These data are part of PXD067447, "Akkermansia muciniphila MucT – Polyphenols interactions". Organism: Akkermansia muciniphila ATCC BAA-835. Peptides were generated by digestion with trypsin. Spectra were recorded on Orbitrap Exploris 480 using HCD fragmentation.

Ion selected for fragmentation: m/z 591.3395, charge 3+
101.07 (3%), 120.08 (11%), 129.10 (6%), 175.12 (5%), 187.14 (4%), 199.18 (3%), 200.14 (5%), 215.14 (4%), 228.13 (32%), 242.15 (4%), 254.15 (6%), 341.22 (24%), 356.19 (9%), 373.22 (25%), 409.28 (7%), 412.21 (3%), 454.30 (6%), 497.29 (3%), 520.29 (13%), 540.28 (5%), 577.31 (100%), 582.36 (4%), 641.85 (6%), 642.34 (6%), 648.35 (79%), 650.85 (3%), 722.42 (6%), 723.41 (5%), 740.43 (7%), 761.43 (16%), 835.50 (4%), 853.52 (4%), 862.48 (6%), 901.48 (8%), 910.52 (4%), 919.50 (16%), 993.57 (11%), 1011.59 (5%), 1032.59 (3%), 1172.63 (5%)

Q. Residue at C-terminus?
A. Arginine (R).

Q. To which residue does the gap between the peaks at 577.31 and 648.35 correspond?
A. The distance between the peaks is 71.04, which fits the residue mass of alanine (A), 71.04.

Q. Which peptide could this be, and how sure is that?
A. LNLIQGTLGTLAGFPTR 99%

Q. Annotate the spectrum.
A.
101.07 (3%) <imm Q>, 120.08 (11%) <imm F>, 129.10 (6%) <unknown>, 175.12 (5%) <y1+>, 187.14 (4%) <TL-CO internal>, 199.18 (3%) <unknown>, 200.14 (5%) <a2+>, 215.14 (4%) <TL internal>, 228.13 (32%) <b2+>, 242.15 (4%) <IQ internal>, 254.15 (6%) <unknown>, 341.22 (24%) <b3+>, 356.19 (9%) <y3-NH3+>, 373.22 (25%) <y3+>, 409.28 (7%) <unknown>, 412.21 (3%) <unknown>, 454.30 (6%) <b4+>, 497.29 (3%) <unknown>, 520.29 (13%) <y4+>, 540.28 (5%) <unknown>, 577.31 (100%) <y5+>, 582.36 (4%) <b5+>, 641.85 (6%) <unknown>, 642.34 (6%) <unknown>, 648.35 (79%) <y6+>, 650.85 (3%) <y13-H2O++>, 722.42 (6%) <b7-H2O+>, 723.41 (5%) <b7-NH3+>, 740.43 (7%) <b7+>, 761.43 (16%) <y7+>, 835.50 (4%) <b8-H2O+>, 853.52 (4%) <b8+>, 862.48 (6%) <y8+>, 901.48 (8%) <y9-H2O+>, 910.52 (4%) <unknown>, 919.50 (16%) <y9+>, 993.57 (11%) <b10-H2O+>, 1011.59 (5%) <b10+>, 1032.59 (3%) <y10+>, 1172.63 (5%) <y12-H2O+>